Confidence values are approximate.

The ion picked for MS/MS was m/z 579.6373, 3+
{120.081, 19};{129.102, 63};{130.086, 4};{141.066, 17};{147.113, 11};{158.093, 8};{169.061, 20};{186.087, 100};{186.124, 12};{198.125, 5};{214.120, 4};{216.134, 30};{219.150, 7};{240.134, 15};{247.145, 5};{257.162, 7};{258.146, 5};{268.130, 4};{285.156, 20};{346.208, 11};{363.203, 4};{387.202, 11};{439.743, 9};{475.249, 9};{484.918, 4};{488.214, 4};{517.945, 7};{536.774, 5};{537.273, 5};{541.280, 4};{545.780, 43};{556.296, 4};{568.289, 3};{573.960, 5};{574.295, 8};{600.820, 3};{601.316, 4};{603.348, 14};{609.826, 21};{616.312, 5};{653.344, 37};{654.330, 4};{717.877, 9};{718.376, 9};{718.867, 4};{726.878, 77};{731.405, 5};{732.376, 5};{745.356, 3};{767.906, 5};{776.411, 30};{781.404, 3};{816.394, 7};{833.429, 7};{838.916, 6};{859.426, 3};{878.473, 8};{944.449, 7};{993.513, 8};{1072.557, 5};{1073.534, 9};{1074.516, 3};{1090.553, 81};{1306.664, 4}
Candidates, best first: {"ANVFSKPDFQKEAQK": 0.99}
Calculated mass: 1735.8893 Da
Explained intensity: 87%
Backbone bonds with an ion: 12 of 14
Protein match: Thioredoxin domain (Amuc_0147, B2ULU7)
Organism: Akkermansia muciniphila
Precursor neutral mass: 1735.890 Da
Marked peaks:
| m/z | ion |
|---|---|
| 147.113 | y_1 |
| 346.208 | y_3 |
| 475.249 | y_4 |
| 603.348 | y_5 |
| 731.405 | y_6 |
| 878.473 | y_7 |
| 439.743 | y_7 2+ |
| 1090.553 | y_9 |
| 545.780 | y_9 2+ |
| 609.826 | y_10 2+ |
| 653.344 | y_11 2+ |
| 726.878 | y_12 2+ |
| 484.918 | y_12 3+ |
| 776.411 | y_13 2+ |
| 517.945 | y_13 3+ |
| 833.429 | y_14 2+ |
| 186.087 | b_2 |
| 285.156 | b_3 |
| 859.426 | b_8 |
| 129.102 | y_1-H2O |
| 130.086 | y_1-NH3 |
| 258.146 | y_2-NH3 |
| 1073.534 | y_9-NH3 |
| 536.774 | y_9-H2O 2+ |
| 600.820 | y_10-H2O 2+ |
| 601.316 | y_10-NH3 2+ |
| 717.877 | y_12-H2O 2+ |
| 767.906 | y_13-NH3 2+ |
| 169.061 | b_2-NH3 |
| 268.130 | b_3-NH3 |
| 158.093 | a_2 |
| 257.162 | a_3 |
| 573.960 | parent-NH3 3+ |
| 186.124 | int(NV-CO) |
| 198.125 | int(SK-H2O) |
| 214.120 | int(NV) |
| 216.134 | int(SK) |
| 219.150 | int(VF-CO) |
| 247.145 | int(VF) |
| 363.203 | int(FSK) |
| 488.214 | int(PDFQ) |
| 616.312 | int(PDFQK) |
| 745.356 | int(PDFQKE) |
| 120.081 | imm(F) |
| 537.273 | y_9-H2O 2+ iso1 |
| 574.295 | parent-NH3 3+ iso1 |
| 718.376 | y_12-H2O 2+ iso1 |

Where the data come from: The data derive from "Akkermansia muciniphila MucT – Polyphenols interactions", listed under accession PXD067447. Source organism: Akkermansia muciniphila ATCC BAA-835. Experimental condition: strain: MucT (ATCC BAA-835); material: cells; medium: basal medium; treatment: vehicle control; time: 21 h. The protease here was trypsin. The mass spectrometer used was Orbitrap Exploris 480, with HCD as the fragmentation method.